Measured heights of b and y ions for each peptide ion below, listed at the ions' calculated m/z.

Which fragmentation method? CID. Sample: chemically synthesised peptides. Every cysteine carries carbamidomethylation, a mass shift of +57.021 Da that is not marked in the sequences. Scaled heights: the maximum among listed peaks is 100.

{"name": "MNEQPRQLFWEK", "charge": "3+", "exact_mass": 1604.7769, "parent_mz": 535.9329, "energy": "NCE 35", "mz_array": [1330.64, 1103.60, 1006.55, 997.49, 884.40, 850.45, 756.35, 737.88, 730.34, 722.39, 680.85, 665.82, 616.33, 609.30, 600.24, 572.78, 552.30, 503.19, 499.25, 462.23, 425.73, 378.68, 375.13, 305.16, 276.16, 246.09], "intensity_array": [1, 1, 1, 1, 1, 1, 2, 100, 8, 2, 64, 3, 15, 4, 4, 1, 43, 7, 4, 3, 2, 1, 4, 1, 3, 5], "assignment": ["b10", "y8", "y7", "b8", "b7", "y6", "b6", "y11^2", "b11^2", "y5", "y10^2", "b10^2", "y9^2", "y4", "b5", "b9^2", "y8^2", "b4", "b8^2", "y3", "y6^2", "b6^2", "b3", "y4^2", "y2", "b2"]}

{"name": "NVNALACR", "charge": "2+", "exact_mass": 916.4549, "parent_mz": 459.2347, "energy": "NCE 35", "mz_array": [803.42, 743.35, 704.35, 590.31, 583.32, 519.27, 512.28, 406.19, 402.21, 399.20, 352.68, 335.15, 328.16, 260.14, 214.12, 175.12], "intensity_array": [1, 2, 100, 15, 4, 23, 12, 26, 5, 15, 3, 7, 4, 1, 30, 2], "assignment": ["y7", "b7", "y6", "y5", "b6", "y4", "b5", "y3", "y7^2", "b4", "y6^2", "y2", "b3", "y4^2", "b2", "y1"]}

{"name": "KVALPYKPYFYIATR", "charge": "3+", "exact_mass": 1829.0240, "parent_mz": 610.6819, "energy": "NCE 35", "mz_array": [1418.75, 1370.75, 1321.69, 1207.69, 1158.63, 1060.62, 1030.54, 933.48, 897.56, 851.47, 828.46, 801.94, 800.50, 777.94, 770.42, 766.42, 742.42, 709.88, 685.88, 672.41, 661.35, 623.35, 604.35, 579.82, 530.81, 515.77, 509.34, 467.25, 460.29, 449.28, 412.29, 347.20, 312.18, 299.21, 276.17, 255.18, 228.17, 175.12], "intensity_array": [1, 1, 1, 1, 1, 1, 30, 5, 1, 95, 2, 100, 16, 1, 17, 17, 2, 87, 2, 9, 1, 13, 1, 7, 2, 35, 1, 1, 8, 1, 13, 5, 1, 1, 1, 1, 2, 1], "assignment": ["y11", "b11", "y10", "b10", "y9", "b9", "y8", "y7", "b8", "y14^2", "b14^2", "y13^2", "b7", "b13^2", "y6", "y12^2", "b12^2", "y11^2", "b11^2", "b6", "y10^2", "y5", "b10^2", "y9^2", "b9^2", "y8^2", "b5", "y7^2", "y4", "b8^2", "b4", "y3", "y5^2", "b3", "y2", "b5^2", "b2", "y1"]}

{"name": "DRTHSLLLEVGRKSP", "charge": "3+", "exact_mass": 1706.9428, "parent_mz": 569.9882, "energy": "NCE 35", "mz_array": [1377.76, 1335.77, 1221.66, 1198.72, 1164.64, 1111.68, 1065.57, 998.60, 936.53, 885.52, 823.44, 796.97, 796.95, 772.43, 753.43, 718.91, 710.36, 668.39, 643.39, 611.33, 597.27, 582.82, 556.35, 544.32, 533.29, 510.24, 487.30, 468.77, 443.26, 412.22, 373.18, 355.68, 331.20, 322.20, 299.14, 272.14, 255.62, 244.15, 203.10, 187.10, 166.10], "intensity_array": [1, 1, 1, 1, 1, 1, 7, 6, 8, 21, 22, 83, 83, 45, 100, 20, 37, 40, 47, 11, 25, 13, 62, 53, 81, 24, 19, 48, 19, 69, 10, 25, 4, 10, 16, 5, 6, 10, 7, 6, 1], "assignment": ["b12", "y12", "b11", "y11", "b10", "y10", "b9", "y9", "b8", "y8", "b7", "y14^2", "b14^2", "y7", "b13^2", "y13^2", "b6", "y12^2", "y6", "b11^2", "b5", "b10^2", "y10^2", "y5", "b9^2", "b4", "y4", "b8^2", "y8^2", "b7^2", "b3", "b6^2", "y3", "y6^2", "b5^2", "b2", "b4^2", "y4^2", "y2", "b3^2", "y3^2"]}

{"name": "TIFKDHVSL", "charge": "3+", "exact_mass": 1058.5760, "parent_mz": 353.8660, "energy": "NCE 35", "mz_array": [845.45, 742.39, 698.38, 605.33, 570.29, 490.30, 479.77, 464.75, 423.23, 421.23, 371.70, 362.21, 318.20, 303.17, 228.13, 219.13, 215.14, 132.10, 110.07], "intensity_array": [1, 1, 1, 1, 1, 1, 12, 13, 100, 1, 1, 1, 1, 1, 1, 2, 10, 2, 1], "assignment": ["y7", "b6", "y6", "b5", "y5", "b4", "y8^2", "b8^2", "y7^2", "b7^2", "b6^2", "b3", "y3", "b5^2", "y4^2", "y2", "b2", "y1", "immonium H"]}

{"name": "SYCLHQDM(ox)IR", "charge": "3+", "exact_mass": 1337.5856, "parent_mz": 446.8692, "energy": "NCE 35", "mz_array": [1051.40, 928.47, 815.38, 789.33, 678.32, 661.28, 626.28, 550.27, 544.75, 526.20, 524.22, 464.74, 435.24, 411.13, 408.20, 395.17, 339.67, 331.14, 288.20, 251.10, 218.12, 175.12], "intensity_array": [1, 1, 1, 1, 1, 1, 4, 1, 100, 1, 1, 12, 2, 2, 5, 1, 1, 1, 1, 7, 1, 1], "assignment": ["b8", "y7", "y6", "b6", "y5", "b5", "y9^2", "y4", "y8^2", "b8^2", "b4", "y7^2", "y3", "b3", "y6^2", "b6^2", "y5^2", "b5^2", "y2", "b2", "y3^2", "y1"]}

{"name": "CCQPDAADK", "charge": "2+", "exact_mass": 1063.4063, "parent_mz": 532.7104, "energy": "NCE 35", "mz_array": [918.31, 904.38, 803.28, 744.35, 732.24, 661.21, 616.29, 519.24, 452.70, 449.13, 404.21, 333.18, 321.07, 308.65, 262.14], "intensity_array": [3, 2, 8, 33, 4, 16, 100, 5, 6, 28, 26, 12, 29, 1, 9], "assignment": ["b8", "y8", "b7", "y7", "b6", "b5", "y6", "y5", "y8^2", "b3", "y4", "y3", "b2", "y6^2", "y2"]}

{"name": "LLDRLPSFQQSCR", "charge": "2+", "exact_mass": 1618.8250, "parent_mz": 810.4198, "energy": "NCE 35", "mz_array": [1445.72, 1393.66, 1285.69, 1278.64, 1198.66, 1122.54, 1070.60, 1009.45, 942.54, 912.40, 825.37, 795.47, 723.36, 708.44, 697.34, 678.30, 643.35, 639.82, 611.39, 561.77, 550.24, 505.23, 498.30, 456.70, 422.18, 413.19, 398.24, 342.20, 335.15, 227.18], "intensity_array": [5, 1, 3, 1, 7, 24, 9, 61, 6, 7, 4, 11, 3, 3, 5, 6, 1, 100, 13, 3, 4, 2, 21, 1, 3, 1, 1, 1, 1, 1], "assignment": ["b12", "y11", "b11", "y10", "b10", "y9", "b9", "y8", "b8", "y7", "y6", "b7", "b12^2", "b6", "y11^2", "y5", "b11^2", "y10^2", "b5", "y9^2", "y4", "y8^2", "b4", "y7^2", "y3", "y6^2", "b7^2", "b3", "y2", "b2"]}